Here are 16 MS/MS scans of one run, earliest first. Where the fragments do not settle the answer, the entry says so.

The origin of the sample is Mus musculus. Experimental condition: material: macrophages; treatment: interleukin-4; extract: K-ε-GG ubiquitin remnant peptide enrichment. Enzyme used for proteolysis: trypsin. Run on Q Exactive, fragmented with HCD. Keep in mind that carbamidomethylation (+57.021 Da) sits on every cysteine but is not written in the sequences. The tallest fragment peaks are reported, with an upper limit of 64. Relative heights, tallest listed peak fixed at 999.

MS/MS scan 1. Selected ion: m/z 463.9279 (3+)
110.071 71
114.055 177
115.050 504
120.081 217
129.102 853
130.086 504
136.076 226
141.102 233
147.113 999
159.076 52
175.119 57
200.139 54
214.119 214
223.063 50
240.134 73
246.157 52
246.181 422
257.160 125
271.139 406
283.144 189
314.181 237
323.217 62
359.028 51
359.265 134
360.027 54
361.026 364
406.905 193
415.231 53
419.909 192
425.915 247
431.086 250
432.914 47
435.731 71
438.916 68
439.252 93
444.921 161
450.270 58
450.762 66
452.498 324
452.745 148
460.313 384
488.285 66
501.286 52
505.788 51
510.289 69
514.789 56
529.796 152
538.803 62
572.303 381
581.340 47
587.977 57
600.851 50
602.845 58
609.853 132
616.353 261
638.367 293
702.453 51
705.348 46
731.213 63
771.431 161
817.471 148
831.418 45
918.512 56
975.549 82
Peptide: AK(+114.04)TGTDK(+114.04)TLVK 90%
Elemental formula: C58H104N18O21
Bond coverage: 9 of 10
Precursor neutral mass: 1388.762 Da
Labelled peaks: 129.102 y1-H2O+; 130.086 y1-NH3+; 147.113 y1+; 246.181 y2+; 314.181 b2+; 359.265 y3+; 415.231 b3+; 450.762 y7-H2O++; 460.313 y4+; 488.285 y8++; 529.796 y9-H2O++; 538.803 y9++; 572.303 internal DK(+114.04)TL; 702.453 y5+; 817.471 y6+; 918.512 y7+; 975.549 y8+

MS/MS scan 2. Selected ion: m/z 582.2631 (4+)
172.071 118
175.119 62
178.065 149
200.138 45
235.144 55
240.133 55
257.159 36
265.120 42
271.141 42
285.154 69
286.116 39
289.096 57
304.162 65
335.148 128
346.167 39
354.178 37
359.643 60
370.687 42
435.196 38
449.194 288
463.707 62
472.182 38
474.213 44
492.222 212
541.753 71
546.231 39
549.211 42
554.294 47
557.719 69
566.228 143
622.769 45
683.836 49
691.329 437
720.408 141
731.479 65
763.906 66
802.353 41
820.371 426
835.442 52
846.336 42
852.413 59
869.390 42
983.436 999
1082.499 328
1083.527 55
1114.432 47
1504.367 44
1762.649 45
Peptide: CQK(+114.04)EDANGNIVYEK(+114.04)NCR 70%
Precursor neutral mass: 2325.023 Da
Labelled peaks: 172.071 internal NG; 175.119 y1+; 285.154 internal GNI; 286.116 internal NGN; 289.096 b2+; 335.148 y2+; 346.167 y4++; 449.194 y3+; 472.182 b7-NH3++; 492.222 y6++; 541.753 y7++; 557.719 b9-NH3++; 566.228 b9++; 622.769 b10++; 683.836 y10++; 691.329 y4+; 802.353 y5-H2O+; 820.371 y5+; 846.336 b6+; 983.436 y6+; 1082.499 y7+; 1114.432 b9-NH3+

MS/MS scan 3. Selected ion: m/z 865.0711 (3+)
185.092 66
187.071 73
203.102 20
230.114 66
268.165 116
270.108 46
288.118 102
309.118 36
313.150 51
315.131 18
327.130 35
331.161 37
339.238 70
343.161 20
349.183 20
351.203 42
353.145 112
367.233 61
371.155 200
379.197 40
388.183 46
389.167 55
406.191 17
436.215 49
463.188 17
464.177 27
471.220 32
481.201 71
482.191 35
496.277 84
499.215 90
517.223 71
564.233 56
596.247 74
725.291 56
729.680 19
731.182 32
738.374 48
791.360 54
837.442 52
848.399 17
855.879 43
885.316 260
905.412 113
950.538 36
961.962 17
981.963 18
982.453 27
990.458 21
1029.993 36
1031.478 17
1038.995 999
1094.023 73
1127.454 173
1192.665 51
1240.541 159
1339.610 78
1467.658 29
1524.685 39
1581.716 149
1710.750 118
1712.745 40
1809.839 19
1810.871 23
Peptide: AN(+0.98)TTQPGIVEGGQVLK(+114.04)CECSSSR 90%
Elemental formula: C103H173N33O41S2
Bond coverage: 19 of 22
Precursor neutral mass: 2592.191 Da
Labelled peaks: 185.092 internal TT-H2O; 187.071 b2+; 203.102 internal TT; 230.114 internal TQ; 268.165 internal PGI; 270.108 b3-H2O+; 288.118 b3+; 313.150 internal TTQ-H2O; 331.161 internal TTQ; 343.161 internal VEGG; 349.183 y3+; 367.233 internal PGIV; 371.155 b4-H2O+; 389.167 b4+; 436.215 y4+; 496.277 internal PGIVE; 499.215 b5-H2O+; 517.223 b5+; 564.233 y8++; 596.247 y5+; 725.291 y6+; 791.360 y13++; 855.879 y14++; 885.316 y7+; 905.412 y15++; 961.962 y16++; 981.963 y17-NH3++; 990.458 y17++; 1029.993 y18-H2O++; 1038.995 y18++; 1094.023 y19-H2O++; 1127.454 y8+; 1240.541 y9+; 1339.610 y10+; 1467.658 y11+; 1524.685 y12+; 1581.716 y13+; 1710.750 y14+; 1809.839 y15+

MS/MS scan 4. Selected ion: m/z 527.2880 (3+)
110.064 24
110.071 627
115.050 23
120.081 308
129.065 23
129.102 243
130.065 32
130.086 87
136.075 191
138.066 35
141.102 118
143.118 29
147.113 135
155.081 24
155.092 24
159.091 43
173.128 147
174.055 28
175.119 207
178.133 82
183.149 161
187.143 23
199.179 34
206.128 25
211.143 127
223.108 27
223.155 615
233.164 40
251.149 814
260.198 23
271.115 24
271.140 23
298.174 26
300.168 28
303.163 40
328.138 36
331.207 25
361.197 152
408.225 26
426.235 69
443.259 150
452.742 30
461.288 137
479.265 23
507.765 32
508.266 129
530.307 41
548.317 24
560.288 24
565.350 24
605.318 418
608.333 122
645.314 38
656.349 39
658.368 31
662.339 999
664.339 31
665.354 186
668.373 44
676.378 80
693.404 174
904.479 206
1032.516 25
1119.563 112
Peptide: HLPLSQK(+114.04)GPFWR 99%
Elemental formula: C74H110N22O17
Bond coverage: 9 of 11
Precursor neutral mass: 1578.842 Da
Cleavage: one end was not made by the enzyme
Labelled peaks: 110.071 immonium H; 120.081 immonium F; 155.081 internal GP; 159.091 immonium W; 175.119 y1+; 183.149 internal LP-CO; 211.143 internal LP; 223.155 a2+; 251.149 b2+; 298.174 internal PLS; 300.168 internal K(+114.04)G; 303.163 y4++; 361.197 y2+; 426.235 internal PLSQ; 452.742 y6++; 461.288 b4+; 479.265 b8-H2O++; 508.266 y3+; 530.307 b5-H2O+; 548.317 b5+; 560.288 y8++; 605.318 y4+; 645.314 y5-NH3+; 656.349 y10-H2O++; 658.368 b6-H2O+; 662.339 y5+; 665.354 y10++; 668.373 internal PLSQK(+114.04); 676.378 b6+; 904.479 y6+; 1119.563 y8+

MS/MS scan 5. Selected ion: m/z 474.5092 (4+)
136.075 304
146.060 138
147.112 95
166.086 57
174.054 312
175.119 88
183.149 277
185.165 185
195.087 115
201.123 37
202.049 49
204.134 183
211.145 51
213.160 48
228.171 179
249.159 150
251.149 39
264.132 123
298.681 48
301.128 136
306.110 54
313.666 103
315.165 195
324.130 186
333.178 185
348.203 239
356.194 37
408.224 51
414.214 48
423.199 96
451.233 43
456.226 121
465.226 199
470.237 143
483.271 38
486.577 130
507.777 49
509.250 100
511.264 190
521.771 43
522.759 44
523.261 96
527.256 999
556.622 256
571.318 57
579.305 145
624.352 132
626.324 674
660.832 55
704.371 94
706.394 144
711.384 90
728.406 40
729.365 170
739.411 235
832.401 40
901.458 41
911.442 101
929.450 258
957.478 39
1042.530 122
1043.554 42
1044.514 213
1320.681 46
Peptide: VKPLHYISW(+31.99)LVGHEGK 90%
Elemental formula: C89H135N23O23
Bond coverage: 13 of 15
Precursor neutral mass: 1894.008 Da
Labelled peaks: 136.075 immonium Y; 147.112 y1+; 185.165 internal LV-CO; 195.087 internal GH; 201.123 internal IS; 204.134 y2+; 211.145 b2-NH3+; 213.160 internal LV; 228.171 b2+; 251.149 internal LH; 264.132 y5++; 301.128 internal HY; 306.110 internal SW(+31.99); 313.666 y6++; 315.165 y3-H2O+; 324.130 internal GHE; 333.178 y3+; 348.203 internal PLH; 414.214 internal LHY; 423.199 internal VGHE; 470.237 y4+; 486.577 y12+++; 509.250 y5-H2O+; 511.264 internal PLHY; 522.759 y9++; 527.256 y5+; 556.622 y14+++; 579.305 y10++; 624.352 internal PLHYI; 626.324 y6+; 660.832 y11++; 711.384 internal PLHYIS; 729.365 y12++; 739.411 y7+; 957.478 y8+; 1044.514 y9+

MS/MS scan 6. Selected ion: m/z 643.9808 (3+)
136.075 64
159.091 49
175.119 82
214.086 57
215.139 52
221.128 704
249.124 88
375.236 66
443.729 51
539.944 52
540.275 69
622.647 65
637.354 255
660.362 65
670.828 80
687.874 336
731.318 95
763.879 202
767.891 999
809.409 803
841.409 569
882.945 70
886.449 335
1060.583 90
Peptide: TFM(+15.99)CTGRPGW(+31.99)LTVSLR 35%
Precursor neutral mass: 1928.921 Da
Labelled peaks: 159.091 immonium W; 175.119 y1+; 215.139 internal LT; 221.128 a2+; 249.124 b2+; 375.236 y3+; 622.647 prec-CH4SO+++; 637.354 y11++; 687.874 y12++; 767.891 y13++; 809.409 y14-CH4SO++; 841.409 y14++; 1060.583 y9+

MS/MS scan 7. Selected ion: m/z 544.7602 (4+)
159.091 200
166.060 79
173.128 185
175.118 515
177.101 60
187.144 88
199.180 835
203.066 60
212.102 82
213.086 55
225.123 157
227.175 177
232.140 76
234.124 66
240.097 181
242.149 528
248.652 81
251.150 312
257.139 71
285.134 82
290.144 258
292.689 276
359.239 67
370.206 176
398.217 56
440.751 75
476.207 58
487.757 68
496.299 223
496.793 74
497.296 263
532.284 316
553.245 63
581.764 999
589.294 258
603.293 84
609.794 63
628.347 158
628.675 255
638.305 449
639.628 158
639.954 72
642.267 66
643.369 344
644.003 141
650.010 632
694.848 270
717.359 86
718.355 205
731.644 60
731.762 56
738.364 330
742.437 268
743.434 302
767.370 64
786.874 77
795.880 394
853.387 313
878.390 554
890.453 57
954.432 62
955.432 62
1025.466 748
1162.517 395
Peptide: IQQTDDSLIHFCWK(+114.04)DR 99%
Elemental formula: C94H142N28O30S
Bond coverage: 14 of 15
Precursor neutral mass: 2175.012 Da
Cleavage: one end was not made by the enzyme
Labelled peaks: 159.091 immonium W; 175.118 y1+; 199.180 internal LI-CO; 203.066 internal DS; 225.123 b2-NH3+; 227.175 internal LI; 242.149 b2+; 251.150 internal IH; 257.139 internal HF-CO; 285.134 internal HF; 290.144 y2+; 370.206 b3+; 398.217 internal IHF; 532.284 y3+; 581.764 y7++; 638.305 y8++; 694.848 y9++; 718.355 y4+; 738.364 y10++; 786.874 y11-H2O++; 795.880 y11++; 853.387 y12++; 878.390 y5+; 1025.466 y6+; 1162.517 y7+

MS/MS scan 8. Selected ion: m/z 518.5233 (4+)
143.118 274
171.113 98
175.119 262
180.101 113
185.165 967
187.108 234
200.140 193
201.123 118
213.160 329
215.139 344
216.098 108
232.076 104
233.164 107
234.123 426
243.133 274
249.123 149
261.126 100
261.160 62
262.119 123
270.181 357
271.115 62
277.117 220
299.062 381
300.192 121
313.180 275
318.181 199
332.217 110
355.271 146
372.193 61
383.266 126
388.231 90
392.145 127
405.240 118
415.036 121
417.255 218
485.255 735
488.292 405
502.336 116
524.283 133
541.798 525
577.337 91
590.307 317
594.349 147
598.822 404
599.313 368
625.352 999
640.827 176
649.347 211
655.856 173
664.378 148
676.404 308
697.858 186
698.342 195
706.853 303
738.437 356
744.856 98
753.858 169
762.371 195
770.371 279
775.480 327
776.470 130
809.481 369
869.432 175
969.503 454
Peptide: LVGLFEDTNLCAIHAK(+114.04)R 99%
Elemental formula: C90H147N27O27S
Bond coverage: 14 of 16
Precursor neutral mass: 2070.064 Da
Cleavage: one end was not made by the enzyme
Labelled peaks: 143.118 internal GL-CO; 171.113 internal GL; 175.119 y1+; 185.165 a2+; 213.160 b2+; 216.098 internal TN; 232.076 internal CA; 233.164 internal LF-CO; 249.123 internal FE-CO; 261.160 internal LF; 270.181 b3+; 277.117 internal FE; 313.180 y4++; 318.181 internal GLF; 355.271 a4+; 383.266 b4+; 392.145 internal FED; 405.240 y6++; 417.255 y2+; 485.255 y7++; 488.292 y3+; 541.798 y8++; 590.307 y9-NH3++; 598.822 y9++; 625.352 y4+; 640.827 y10-NH3++; 649.347 y10++; 698.342 y11-NH3++; 706.853 y11++; 738.437 y5+; 762.371 y12-H2O++; 809.481 y6+; 969.503 y7+

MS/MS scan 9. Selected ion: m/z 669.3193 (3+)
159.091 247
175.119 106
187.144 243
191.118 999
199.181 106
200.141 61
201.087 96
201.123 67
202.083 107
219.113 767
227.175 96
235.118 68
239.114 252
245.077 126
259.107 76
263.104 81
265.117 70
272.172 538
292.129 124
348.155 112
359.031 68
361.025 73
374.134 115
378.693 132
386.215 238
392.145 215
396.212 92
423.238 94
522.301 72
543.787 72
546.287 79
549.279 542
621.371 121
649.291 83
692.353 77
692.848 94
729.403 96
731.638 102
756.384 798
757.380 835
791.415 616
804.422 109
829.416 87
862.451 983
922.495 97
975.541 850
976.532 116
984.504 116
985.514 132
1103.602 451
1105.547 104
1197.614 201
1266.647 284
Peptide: FAEFDEYQLAK(+114.04)YNPR with an M+1 precursor 99%
Elemental formula: C92H129N23O28
Bond coverage: 11 of 14
Precursor neutral mass: 2004.936 Da (M+1 peak)
Labelled peaks: 175.119 y1+; 191.118 a2+; 201.087 internal AE; 219.113 b2+; 245.077 internal DE; 263.104 internal FD; 272.172 y2+; 292.129 internal YQ; 348.155 b3+; 374.134 internal EFD-H2O; 386.215 y3+; 392.145 internal EFD; 396.212 y5++; 543.787 y8-NH3++; 549.279 y4+; 791.415 y5+; 862.451 y6+; 975.541 y7+; 1103.602 y8+; 1266.647 y9+

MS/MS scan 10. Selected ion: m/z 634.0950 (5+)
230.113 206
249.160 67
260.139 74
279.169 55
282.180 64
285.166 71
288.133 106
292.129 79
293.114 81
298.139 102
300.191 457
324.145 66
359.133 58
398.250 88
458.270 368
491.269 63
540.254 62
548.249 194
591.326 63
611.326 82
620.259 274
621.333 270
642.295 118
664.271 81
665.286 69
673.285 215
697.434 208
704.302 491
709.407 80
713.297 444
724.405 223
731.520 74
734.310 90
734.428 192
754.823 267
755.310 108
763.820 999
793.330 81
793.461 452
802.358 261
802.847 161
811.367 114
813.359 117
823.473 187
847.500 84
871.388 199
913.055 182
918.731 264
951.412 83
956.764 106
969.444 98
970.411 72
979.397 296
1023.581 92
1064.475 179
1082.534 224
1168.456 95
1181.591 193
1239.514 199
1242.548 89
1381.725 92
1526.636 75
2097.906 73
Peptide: SLVLQRPQTWGDCVTWACHHWHTQY 99%
Elemental formula: C142H200N42O38S2
Bond coverage: 13 of 24
Precursor neutral mass: 3165.439 Da
Cleavage: one end was not made by the enzyme
Labelled peaks: 230.113 internal QT; 260.139 internal TW-CO; 282.180 b3-H2O+; 285.166 internal QR; 288.133 internal TW; 292.129 y2-H2O+; 293.114 y2-NH3+; 300.191 b3+; 324.145 internal HW; 359.133 internal WGD; 398.250 internal LQR; 548.249 y4+; 620.259 y9++; 697.434 b6+; 704.302 y10-H2O++; 713.297 y10++; 754.823 y11-H2O++; 755.310 y11-NH3++; 763.820 y11++; 813.359 y12++; 871.388 y6+; 918.731 y21+++; 979.397 y15++; 1023.581 b9+; 1168.456 y8+; 1239.514 y9+; 1381.725 b12+; 1526.636 y11+

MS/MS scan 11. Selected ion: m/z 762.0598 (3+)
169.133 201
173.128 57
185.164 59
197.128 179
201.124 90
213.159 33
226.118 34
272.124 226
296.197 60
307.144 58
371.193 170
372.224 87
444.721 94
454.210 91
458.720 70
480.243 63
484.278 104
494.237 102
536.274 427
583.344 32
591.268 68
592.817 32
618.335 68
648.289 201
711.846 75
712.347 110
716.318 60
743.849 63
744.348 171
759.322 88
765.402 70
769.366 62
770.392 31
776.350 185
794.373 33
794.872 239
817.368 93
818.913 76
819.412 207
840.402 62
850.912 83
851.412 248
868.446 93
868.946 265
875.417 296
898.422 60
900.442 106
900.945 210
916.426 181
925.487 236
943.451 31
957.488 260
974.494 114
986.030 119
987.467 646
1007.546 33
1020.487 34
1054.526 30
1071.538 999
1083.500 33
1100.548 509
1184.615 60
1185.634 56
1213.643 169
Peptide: FAAAHW(+31.99)TVALLPVVQGHFCK 85%
Elemental formula: C107H158N28O26S
Bond coverage: 13 of 19
Precursor neutral mass: 2283.158 Da
Labelled peaks: 169.133 internal PV-CO; 173.128 internal TV-CO; 197.128 internal PV; 201.124 internal TV; 296.197 internal PVV; 307.144 y2+; 454.210 y3+; 458.720 b8++; 480.243 b5-H2O+; 494.237 b9++; 536.274 y9++; 591.268 y4+; 592.817 y10++; 618.335 internal PVVQGH; 648.289 y5+; 716.318 b6+; 759.322 y6-NH3+; 776.350 y6+; 817.368 b7+; 875.417 y7+; 898.422 b8-H2O+; 916.426 b8+; 974.494 y8+; 987.467 b9+; 1054.526 y9-NH3+; 1071.538 y9+; 1100.548 b10+; 1184.615 y10+; 1185.634 a11+; 1213.643 b11+

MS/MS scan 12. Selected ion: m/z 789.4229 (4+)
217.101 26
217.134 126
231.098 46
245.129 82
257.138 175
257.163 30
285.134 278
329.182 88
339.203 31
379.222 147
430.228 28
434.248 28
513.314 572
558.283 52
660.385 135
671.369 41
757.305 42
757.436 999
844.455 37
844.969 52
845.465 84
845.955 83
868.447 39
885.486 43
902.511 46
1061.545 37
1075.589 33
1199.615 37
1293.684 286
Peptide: SQITQLESLK(+114.04)QLHGFTITEQPFPLQR with an M+1 precursor 90%
Elemental formula: C141H225N39O43
Bond coverage: 8 of 25
Precursor neutral mass: 3153.662 Da (M+1 peak)
Labelled peaks: 217.134 internal PF-CO; 231.098 internal TE; 245.129 internal PF; 257.163 y4++; 329.182 b3+; 339.203 internal PLQ; 379.222 y6++; 430.228 b4+; 513.314 y4+; 558.283 b5+; 660.385 y5+; 671.369 b6+; 757.436 y6+; 885.486 y7+

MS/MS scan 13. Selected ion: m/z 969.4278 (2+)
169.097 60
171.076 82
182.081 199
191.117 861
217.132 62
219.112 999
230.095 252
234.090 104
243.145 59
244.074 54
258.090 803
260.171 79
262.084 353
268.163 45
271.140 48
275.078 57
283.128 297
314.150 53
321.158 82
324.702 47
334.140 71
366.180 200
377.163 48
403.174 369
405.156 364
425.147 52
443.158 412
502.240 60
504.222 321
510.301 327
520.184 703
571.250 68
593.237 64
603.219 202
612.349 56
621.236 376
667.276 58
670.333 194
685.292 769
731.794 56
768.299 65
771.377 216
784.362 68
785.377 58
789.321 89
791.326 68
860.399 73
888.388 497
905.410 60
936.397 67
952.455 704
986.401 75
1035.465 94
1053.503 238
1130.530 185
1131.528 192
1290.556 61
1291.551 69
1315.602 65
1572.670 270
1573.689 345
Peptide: AFFPCFDTPAVK(+114.04)CTY 99%
Elemental formula: C89H124N20O25S2
Bond coverage: 10 of 14
Precursor neutral mass: 1936.841 Da
Cleavage: one end was not made by the enzyme
Labelled peaks: 169.097 internal PA; 182.081 y1+; 191.117 a2+; 219.112 b2+; 230.095 internal PC-CO; 234.090 internal CT-CO; 244.074 internal CT-H2O; 258.090 internal PC; 262.084 internal CT; 268.163 internal PAV; 283.128 y2+; 366.180 b3+; 403.174 internal K(+114.04)C; 405.156 internal FPC; 425.147 y3-H2O+; 443.158 y3+; 502.240 internal VK(+114.04)C; 504.222 internal K(+114.04)CT; 510.301 internal PAVK(+114.04); 520.184 internal PCFD; 621.236 internal PCFDT; 667.276 y4-H2O+; 670.333 internal PAVK(+114.04)C; 685.292 y4+; 771.377 internal PAVK(+114.04)CT; 784.362 y5+; 952.455 y7+; 986.401 b8+; 1053.503 y8+; 1315.602 y10+; 1572.670 y12+

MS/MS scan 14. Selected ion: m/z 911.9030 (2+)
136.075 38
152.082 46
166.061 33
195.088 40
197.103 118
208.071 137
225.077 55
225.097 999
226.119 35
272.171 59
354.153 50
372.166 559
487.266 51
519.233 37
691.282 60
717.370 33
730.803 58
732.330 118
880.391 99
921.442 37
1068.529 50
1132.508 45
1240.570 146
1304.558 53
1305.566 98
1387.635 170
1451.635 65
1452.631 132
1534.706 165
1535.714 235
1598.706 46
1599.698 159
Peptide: SHFFGDFGFM(+15.99)FGGTPR 90%
Elemental formula: C86H111N21O22S
Bond coverage: 6 of 15
Precursor neutral mass: 1821.791 Da
Cleavage: one end was not made by the enzyme
Labelled peaks: 197.103 a2+; 225.097 b2+; 272.171 y2+; 354.153 b3-H2O+; 372.166 b3+; 487.266 y5+; 519.233 b4+; 691.282 b6+; 717.370 y7-CH4SO+; 1068.529 y10-CH4SO+; 1240.570 y12-CH4SO+; 1304.558 y12+; 1387.635 y13-CH4SO+; 1451.635 y13+; 1534.706 y14-CH4SO+; 1535.714 y14-CH4SO+ isotope; 1598.706 y14+

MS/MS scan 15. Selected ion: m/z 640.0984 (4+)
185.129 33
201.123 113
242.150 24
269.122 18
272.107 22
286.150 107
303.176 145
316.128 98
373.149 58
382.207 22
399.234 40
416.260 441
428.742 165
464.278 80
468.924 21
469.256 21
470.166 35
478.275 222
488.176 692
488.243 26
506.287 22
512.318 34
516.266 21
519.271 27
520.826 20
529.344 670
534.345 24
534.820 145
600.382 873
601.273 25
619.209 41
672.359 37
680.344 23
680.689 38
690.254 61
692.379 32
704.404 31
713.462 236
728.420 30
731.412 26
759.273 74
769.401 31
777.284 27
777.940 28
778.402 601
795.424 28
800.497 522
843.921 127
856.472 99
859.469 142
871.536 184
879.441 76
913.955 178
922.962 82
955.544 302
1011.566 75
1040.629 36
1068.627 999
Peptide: IGLIHGHQVIPW(+31.99)GDMASLALLQR 85%
Elemental formula: C115H185N33O31S
Bond coverage: 13 of 22
Precursor neutral mass: 2556.364 Da
Labelled peaks: 185.129 internal LA; 201.123 internal SL; 242.150 internal LQ; 286.150 y2-NH3+; 303.176 y2+; 316.128 internal PW(+31.99); 373.149 internal PW(+31.99)G; 399.234 y3-NH3+; 416.260 y3+; 428.742 b8++; 478.275 b9++; 488.176 internal PW(+31.99)GD; 512.318 y4-NH3+; 519.271 b14+++; 529.344 y4+; 534.820 b10++; 600.382 y5+; 690.254 internal PW(+31.99)GDMA; 692.379 b12++; 713.462 y6+; 728.420 b7+; 769.401 b14-H2O++; 778.402 b14++; 800.497 y7+; 843.921 b15++; 856.472 b8+; 871.536 y8+; 879.441 b16++; 913.955 b17-H2O++; 922.962 b17++; 955.544 b9+; 1040.629 a10+; 1068.627 b10+

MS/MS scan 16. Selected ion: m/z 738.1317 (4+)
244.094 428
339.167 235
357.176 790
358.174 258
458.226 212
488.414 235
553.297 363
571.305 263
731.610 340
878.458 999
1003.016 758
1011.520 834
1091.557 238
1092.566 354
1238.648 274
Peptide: QDIITLQDPTNLDK(+114.04)FNVSNFFHVK with an M+2 precursor 90%
Elemental formula: C133H203N35O41
Bond coverage: 6 of 23
Precursor neutral mass: 2948.498 Da (M+2 peak)
Labelled peaks: 244.094 b2+; 339.167 b3-H2O+; 357.176 b3+; 358.174 internal DK(+114.04); 458.226 internal TLQD; 553.297 b5-H2O+; 571.305 b5+; 878.458 y7+; 1091.557 y9+; 1092.566 y9+ isotope; 1238.648 y10+